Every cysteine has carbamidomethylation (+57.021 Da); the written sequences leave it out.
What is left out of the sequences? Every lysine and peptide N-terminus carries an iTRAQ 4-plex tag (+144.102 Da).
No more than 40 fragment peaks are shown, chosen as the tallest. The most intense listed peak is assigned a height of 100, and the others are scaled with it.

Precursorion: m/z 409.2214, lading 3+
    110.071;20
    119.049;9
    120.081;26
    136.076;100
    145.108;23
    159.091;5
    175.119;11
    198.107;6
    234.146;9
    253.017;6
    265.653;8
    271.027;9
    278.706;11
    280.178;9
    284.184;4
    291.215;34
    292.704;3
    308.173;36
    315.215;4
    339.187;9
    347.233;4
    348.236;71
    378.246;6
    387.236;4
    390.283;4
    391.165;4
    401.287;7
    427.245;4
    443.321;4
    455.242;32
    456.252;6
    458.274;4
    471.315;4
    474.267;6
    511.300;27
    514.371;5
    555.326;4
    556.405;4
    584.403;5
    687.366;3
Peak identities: 136.076 = immonium Y, 348.236 = y(2), 308.173 = b(1), 291.215 = y(1), 455.242 = b(2), 511.300 = y(3), 120.081 = immonium F, 145.108 = intact tag, 280.178 = a(1), 427.245 = a(2)
Matches:
  YFPYYGK, 99%
Formula: C57[13C]6H84N10[15N]2O13 | Error: +0.1 ppm | Share of listed intensity explained: 66% | Backbone bonds with an ion: 5 of 6 | Neutral mass: 1224.642 Da

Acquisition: The sample was prepared from Mus musculus. The sample: material: sperm; itraq mix: Cmtm4 knockout and wild type. The digesting enzyme was trypsin. The measurements were made on Q Exactive.